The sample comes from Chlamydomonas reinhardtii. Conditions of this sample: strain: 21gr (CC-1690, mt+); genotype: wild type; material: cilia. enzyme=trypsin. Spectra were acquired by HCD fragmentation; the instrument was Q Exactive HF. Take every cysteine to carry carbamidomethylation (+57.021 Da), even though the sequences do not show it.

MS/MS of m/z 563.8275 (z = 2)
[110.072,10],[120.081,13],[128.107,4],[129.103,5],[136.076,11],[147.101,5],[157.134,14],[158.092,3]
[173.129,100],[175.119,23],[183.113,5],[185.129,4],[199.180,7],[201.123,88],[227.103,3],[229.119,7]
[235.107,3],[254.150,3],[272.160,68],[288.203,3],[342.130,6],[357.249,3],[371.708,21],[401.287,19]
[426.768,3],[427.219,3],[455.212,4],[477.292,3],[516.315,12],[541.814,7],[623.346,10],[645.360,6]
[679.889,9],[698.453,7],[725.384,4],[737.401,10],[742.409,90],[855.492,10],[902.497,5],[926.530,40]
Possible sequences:
#1 SIALPEDILR - near certain, 99%
Modifications: none; Monoisotopic mass: 1125.6394 Da; Mass error: +1.0 ppm; Share of listed intensity explained: 82%; Cleavages seen: 8 of 9; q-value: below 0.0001; Taxon: Chlamydomonas reinhardtii; Order taken from the database: S1-I2
Assignments:
a2 173.13
y6 742.41
b2 201.12
b3 272.16
y8 926.53
y1 175.12
y6++ 371.71
y3 401.29
int IA-CO 157.13
y4 516.32
y7 855.49
int DI 229.12
int PED 342.13
y5 645.36
b2-H2O 183.11
int IA 185.13
y6-NH3 725.38
int LPED 455.21
y1-NH3 158.09
b3-H2O 254.15
y2 288.20
int PE 227.10